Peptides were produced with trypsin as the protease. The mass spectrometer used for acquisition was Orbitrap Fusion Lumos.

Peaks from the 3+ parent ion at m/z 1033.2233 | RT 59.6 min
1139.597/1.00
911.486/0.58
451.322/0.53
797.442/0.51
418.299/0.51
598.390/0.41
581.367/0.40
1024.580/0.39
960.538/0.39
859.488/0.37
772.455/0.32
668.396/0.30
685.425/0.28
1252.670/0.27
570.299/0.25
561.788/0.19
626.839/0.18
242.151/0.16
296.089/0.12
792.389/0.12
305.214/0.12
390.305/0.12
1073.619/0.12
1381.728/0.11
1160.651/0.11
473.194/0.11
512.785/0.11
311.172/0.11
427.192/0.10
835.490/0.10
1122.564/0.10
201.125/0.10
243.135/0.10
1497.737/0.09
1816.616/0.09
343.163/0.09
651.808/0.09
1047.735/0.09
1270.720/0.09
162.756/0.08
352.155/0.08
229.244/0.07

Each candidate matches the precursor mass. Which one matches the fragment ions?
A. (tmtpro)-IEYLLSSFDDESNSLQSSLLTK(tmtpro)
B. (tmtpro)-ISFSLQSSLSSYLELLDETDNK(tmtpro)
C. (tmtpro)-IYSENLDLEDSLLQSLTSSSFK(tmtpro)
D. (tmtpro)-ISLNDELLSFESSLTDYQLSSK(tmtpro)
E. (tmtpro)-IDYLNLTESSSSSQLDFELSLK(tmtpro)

(C)
Looking at matched b and y ions, we get 2 for A, 2 for B, 17 for C, 2 for D and 2 for E.

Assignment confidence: 99%
Identified fragments: y1 = 451.32 | y2 = 598.39 | y3 = 685.43 | y4 = 772.46 | y5 = 859.49 | y6 = 960.54 | y7 = 1073.62 | y8 = 1160.65 | b1 = 418.30 | b2 = 581.37 | b3 = 668.40 | b4 = 797.44 | b5 = 911.49 | b6 = 1024.58 | b7 = 1139.60 | b8 = 1252.67 | b9 = 1381.73 | b7-NH3 = 1122.56 | a1 = 390.31 | int SL = 201.13 | int LQ = 242.15 | int LE = 243.14 | int NLD = 343.16 | cleaved tag = 305.21